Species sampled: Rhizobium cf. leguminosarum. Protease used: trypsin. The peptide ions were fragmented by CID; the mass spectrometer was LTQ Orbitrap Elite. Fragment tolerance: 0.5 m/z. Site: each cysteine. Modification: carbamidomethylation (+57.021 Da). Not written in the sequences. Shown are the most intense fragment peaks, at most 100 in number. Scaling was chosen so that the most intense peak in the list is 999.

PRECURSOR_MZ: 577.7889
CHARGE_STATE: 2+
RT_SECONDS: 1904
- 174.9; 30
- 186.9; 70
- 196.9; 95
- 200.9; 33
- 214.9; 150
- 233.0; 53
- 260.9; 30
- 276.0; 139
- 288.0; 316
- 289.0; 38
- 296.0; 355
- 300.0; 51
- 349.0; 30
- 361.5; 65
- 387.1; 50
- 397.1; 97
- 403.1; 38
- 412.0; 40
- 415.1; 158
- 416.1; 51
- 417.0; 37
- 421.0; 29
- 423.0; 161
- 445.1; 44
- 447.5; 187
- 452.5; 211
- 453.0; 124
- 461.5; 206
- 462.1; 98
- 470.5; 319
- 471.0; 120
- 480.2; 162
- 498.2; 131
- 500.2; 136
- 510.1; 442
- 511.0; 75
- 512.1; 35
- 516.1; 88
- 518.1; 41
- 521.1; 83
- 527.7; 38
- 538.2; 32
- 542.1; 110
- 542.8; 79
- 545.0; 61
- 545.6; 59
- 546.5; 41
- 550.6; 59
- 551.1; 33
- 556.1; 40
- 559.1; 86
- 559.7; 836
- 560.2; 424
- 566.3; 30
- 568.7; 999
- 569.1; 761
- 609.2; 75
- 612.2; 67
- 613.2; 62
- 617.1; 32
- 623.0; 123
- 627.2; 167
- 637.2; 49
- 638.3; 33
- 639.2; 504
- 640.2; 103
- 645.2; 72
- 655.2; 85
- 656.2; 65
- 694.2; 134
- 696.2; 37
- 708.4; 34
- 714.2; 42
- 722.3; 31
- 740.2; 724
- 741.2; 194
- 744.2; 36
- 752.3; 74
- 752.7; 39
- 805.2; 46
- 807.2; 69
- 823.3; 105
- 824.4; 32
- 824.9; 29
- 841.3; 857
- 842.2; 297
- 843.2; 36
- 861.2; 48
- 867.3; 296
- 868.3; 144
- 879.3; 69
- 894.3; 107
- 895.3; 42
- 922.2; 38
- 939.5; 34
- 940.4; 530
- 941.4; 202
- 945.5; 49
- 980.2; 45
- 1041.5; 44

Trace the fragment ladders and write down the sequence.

Precursor m/z 577.7889, charge 2+, neutral mass 1153.563 Da.

The y series is read from the C-terminus and starts from water plus a proton (19.018):
y2 276.0: +257.0 = a gap that could be A + W, or C(+57.02) + P, or E + K/Q, or R + T
y3 423.0: +147.0 = possibly F, or M(+15.99)
y4 510.1: +87.1 = S
y5 639.2: +129.1 = E
y6 740.2: +101.0 = T
y7 841.3: +101.1 = T
y8 940.4: +99.1 = V
y9 1041.5: +101.1 = T
MH+ - last y ion: 113.1 = L/I

b ladder, starting at 1.007 for a proton, read from the N-terminus:
b2 214.9: +213.9 = a gap that could be D + V, or L/I + T
b4 415.1: +200.2 = a gap that could be A + E, or L/I + S, or T + V
b5 516.1: +101.0 = T
b6 645.2: +129.1 = E
b8 879.3: +234.1 = a gap that could be A + Y, or F + S, or H + P, or M(+15.99) + S
(MH+ - H2O) less the final b ion: 257.3 = a gap that could be A + W, or C(+57.02) + P, or E + K/Q, or R + T

What the steps support is LTVTTES(147.0 Da)(257.0 Da); they leave the rest open. L stands for leucine or isoleucine, which have the same mass.

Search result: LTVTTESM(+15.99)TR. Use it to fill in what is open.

147.0 = M(+15.99) (calculated 147.035)
257.0 = TR (calculated 257.149)
Total: 1153.565 Da calculated, 1153.563 Da from the precursor.

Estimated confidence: confident
Marked peaks:
568.7 → precursor-H2O++
841.3 → y7
740.2 → y6
940.4 → y8
639.2 → y5
510.1 → y4
296.0 → b3-H2O
470.5 → y8++
842.2 → y7 isotope
941.4 → y8 isotope
741.2 → y6 isotope
627.2 → b6-H2O
423.0 → y3
415.1 → b4
214.9 → b2
276.0 → y2
498.2 → b5-H2O
823.3 → y7-H2O
640.2 → y5 isotope
397.1 → b4-H2O
516.1 → b5
521.1 → y9++
511.0 → y4 isotope
645.2 → b6
879.3 → b8
416.1 → b4 isotope
387.1 → a4
861.2 → b8-H2O
1041.5 → y9
714.2 → b7-H2O
922.2 → y8-H2O
824.4 → y7-H2O isotope
722.3 → y6-H2O